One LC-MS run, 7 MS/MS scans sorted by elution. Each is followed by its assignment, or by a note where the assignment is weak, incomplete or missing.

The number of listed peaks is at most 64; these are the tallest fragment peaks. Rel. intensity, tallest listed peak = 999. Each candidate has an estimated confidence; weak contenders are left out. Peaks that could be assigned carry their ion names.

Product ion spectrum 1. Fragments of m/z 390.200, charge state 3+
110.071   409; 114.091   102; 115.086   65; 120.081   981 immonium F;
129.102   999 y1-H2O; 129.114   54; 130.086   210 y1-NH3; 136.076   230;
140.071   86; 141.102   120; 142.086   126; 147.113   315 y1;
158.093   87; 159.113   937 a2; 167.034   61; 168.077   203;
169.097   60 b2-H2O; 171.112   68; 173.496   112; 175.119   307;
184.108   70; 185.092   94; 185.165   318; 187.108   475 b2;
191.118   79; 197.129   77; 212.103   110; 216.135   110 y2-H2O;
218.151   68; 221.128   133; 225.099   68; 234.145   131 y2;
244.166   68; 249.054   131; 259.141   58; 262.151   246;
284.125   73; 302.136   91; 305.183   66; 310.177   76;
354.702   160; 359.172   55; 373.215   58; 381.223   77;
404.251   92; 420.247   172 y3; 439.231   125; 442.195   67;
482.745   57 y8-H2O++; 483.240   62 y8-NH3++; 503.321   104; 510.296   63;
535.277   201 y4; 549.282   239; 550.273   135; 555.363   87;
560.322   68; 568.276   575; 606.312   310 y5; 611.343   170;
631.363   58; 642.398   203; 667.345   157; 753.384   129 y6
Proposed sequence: SVQTFADK[+58.0055]SK
Est. probability: 75%
Next best: something unlisted, 25%

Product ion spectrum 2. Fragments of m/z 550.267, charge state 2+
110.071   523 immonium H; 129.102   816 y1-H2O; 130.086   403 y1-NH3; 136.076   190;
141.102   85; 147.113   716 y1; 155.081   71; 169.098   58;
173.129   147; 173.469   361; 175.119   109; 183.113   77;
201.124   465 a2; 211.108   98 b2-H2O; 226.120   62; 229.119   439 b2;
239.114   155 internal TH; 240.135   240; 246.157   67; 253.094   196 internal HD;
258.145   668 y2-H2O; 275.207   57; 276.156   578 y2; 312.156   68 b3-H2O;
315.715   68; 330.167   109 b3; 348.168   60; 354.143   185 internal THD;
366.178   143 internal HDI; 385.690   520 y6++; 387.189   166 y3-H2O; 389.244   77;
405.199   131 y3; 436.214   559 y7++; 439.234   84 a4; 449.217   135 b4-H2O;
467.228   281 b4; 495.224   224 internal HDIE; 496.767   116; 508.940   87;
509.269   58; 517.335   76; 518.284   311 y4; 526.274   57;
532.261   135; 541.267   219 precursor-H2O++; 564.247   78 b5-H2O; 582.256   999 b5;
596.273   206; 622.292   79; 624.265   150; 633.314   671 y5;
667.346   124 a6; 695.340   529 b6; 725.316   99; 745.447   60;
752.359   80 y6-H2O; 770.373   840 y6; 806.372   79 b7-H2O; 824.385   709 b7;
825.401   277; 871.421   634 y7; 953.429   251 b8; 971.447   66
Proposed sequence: [+27.9949]-SITHDIEEK
Est. probability: 85%
Next best: something unlisted, 15%
Monoisotopic mass: 1098.5193 Da; Share of listed intensity explained: 80%; Organism: Homo sapiens

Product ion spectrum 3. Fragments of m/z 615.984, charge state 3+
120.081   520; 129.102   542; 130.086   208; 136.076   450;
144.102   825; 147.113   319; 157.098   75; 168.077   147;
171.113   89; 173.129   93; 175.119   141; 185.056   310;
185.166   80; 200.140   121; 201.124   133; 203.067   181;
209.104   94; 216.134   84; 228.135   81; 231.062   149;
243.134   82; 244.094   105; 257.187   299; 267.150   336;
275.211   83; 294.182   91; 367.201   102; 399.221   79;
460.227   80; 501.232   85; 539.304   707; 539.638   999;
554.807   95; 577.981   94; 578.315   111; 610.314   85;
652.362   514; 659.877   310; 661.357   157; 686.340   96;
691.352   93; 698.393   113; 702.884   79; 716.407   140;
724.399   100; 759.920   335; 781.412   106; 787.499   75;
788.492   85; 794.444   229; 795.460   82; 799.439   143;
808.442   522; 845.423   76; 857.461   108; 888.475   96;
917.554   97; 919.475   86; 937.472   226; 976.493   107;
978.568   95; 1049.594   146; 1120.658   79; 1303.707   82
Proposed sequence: not identified

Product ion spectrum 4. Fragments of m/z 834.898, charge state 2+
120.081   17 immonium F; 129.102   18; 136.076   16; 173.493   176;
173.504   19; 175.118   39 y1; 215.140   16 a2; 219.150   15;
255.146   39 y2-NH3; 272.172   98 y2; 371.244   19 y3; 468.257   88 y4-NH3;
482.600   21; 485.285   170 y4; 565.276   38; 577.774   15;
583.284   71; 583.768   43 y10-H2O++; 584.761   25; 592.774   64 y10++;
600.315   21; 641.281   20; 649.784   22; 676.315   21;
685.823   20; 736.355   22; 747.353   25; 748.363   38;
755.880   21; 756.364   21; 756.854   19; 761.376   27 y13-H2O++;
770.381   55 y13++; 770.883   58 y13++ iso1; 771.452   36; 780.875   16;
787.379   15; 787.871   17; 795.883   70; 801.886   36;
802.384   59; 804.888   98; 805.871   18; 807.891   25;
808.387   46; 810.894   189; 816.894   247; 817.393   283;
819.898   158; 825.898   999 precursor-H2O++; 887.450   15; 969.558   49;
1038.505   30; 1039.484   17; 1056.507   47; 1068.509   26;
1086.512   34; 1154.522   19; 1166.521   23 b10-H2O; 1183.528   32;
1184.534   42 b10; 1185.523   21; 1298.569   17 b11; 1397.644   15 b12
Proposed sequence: ELLEQISAFDNVPR with a calcium ion in place of two protons (+37.947 Da); the site is not settled
Est. probability: 30%
Next best: something unlisted, 70%

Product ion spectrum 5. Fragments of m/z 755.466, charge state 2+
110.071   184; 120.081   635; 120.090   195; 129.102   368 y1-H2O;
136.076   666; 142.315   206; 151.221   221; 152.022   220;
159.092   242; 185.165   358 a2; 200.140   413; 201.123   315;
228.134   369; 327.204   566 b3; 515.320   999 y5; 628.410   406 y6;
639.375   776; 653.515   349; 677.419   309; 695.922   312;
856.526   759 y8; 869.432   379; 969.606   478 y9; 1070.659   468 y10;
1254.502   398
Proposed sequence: VLNLTLIDLPGITK
Est. probability: 90%
Monoisotopic mass: 1508.9178 Da; Share of listed intensity explained: 42%; Specificity: one end was not made by the enzyme

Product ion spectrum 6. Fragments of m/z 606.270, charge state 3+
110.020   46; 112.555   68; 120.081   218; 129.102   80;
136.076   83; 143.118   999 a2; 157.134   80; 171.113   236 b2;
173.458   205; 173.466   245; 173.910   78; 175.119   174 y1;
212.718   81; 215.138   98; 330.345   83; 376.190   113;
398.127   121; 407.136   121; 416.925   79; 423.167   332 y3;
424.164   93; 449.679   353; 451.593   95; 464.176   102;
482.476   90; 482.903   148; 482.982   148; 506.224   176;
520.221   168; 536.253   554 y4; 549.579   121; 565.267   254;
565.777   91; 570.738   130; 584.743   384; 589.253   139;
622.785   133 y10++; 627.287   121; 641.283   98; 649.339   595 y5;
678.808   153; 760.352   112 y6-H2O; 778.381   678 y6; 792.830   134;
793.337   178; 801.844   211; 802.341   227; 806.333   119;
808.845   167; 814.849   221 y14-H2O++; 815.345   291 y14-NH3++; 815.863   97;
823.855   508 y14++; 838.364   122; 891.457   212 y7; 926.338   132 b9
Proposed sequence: GLGTDEDSLIEIIC[+58.0055]SR and a calcium ion in place of two protons (+37.947 Da), position not fixed by the fragments
Est. probability: 90%

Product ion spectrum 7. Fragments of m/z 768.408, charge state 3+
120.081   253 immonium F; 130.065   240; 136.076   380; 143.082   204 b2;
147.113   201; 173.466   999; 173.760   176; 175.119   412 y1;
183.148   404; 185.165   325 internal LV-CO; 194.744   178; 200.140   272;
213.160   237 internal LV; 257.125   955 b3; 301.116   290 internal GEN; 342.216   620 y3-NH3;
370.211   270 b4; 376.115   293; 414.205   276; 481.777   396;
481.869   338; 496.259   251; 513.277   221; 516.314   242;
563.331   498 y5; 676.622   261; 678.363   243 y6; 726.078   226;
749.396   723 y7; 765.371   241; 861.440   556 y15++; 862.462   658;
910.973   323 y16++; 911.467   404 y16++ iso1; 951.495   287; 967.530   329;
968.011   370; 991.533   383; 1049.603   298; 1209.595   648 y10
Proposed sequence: AANILVGENLVC[+58.0055]K[+58.0055]IADFGLAR
Est. probability: 75%
Next best: something unlisted, 25%

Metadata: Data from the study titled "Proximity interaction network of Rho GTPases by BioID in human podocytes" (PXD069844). The sample was prepared from Homo sapiens. Sample details: material: immortalized podocytes, streptavidin pulldown; treatment: BioID bait Rac1; genotype: nucleotide-free mutant. The proteins had been digested by trypsin. The spectra were recorded on Orbitrap Fusion.